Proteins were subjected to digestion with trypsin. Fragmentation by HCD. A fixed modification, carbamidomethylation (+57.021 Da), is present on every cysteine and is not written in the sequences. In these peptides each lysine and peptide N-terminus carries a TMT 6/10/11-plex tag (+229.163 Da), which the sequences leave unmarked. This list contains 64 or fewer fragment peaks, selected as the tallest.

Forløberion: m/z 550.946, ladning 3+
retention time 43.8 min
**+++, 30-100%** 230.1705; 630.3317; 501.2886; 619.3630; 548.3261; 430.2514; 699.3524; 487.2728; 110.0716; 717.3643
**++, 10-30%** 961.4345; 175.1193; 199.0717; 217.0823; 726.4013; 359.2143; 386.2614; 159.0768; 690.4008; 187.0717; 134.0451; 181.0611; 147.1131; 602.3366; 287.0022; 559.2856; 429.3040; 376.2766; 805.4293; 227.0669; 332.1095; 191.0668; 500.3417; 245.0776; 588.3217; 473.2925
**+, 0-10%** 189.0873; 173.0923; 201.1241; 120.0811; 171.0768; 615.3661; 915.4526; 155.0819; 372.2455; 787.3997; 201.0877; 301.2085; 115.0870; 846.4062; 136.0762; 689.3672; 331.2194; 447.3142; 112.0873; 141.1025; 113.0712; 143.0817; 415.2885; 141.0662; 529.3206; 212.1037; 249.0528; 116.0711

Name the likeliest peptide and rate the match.
EAAESEDAAKGD (high, 99%)

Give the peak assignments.
115.0870: int(AA-CO); 134.0451: y1; 143.0817: int(AA); 159.0768: int(DA-CO); 173.0923: int(AE-CO); 187.0717: int(DA); 189.0873: int(ES-CO); 191.0668: y2; 199.0717: int(ES-H2O); 201.0877: int(AE); 217.0823: int(ES); 227.0669: int(ED-H2O); 230.1705: intact tag; 245.0776: int(ED); 331.2194: a1; 332.1095: int(SED); 359.2143: b1; 415.2885: int(KG); 429.3040: int(AK); 430.2514: b2; 473.2925: a3; 500.3417: int(AAK); 501.2886: b3; 548.3261: y3; 602.3366: y4-NH3; 615.3661: int(DAAK); 619.3630: y4; 630.3317: b4; 689.3672: a5; 690.4008: y5; 699.3524: b5-H2O; 717.3643: b5; 805.4293: y6; 846.4062: b6; 961.4345: b7

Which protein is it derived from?
Large ribosomal subunit protein eL13 (RpL13, P41126), residues 201 to 212.

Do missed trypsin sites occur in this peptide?
It contains 1, located after K10.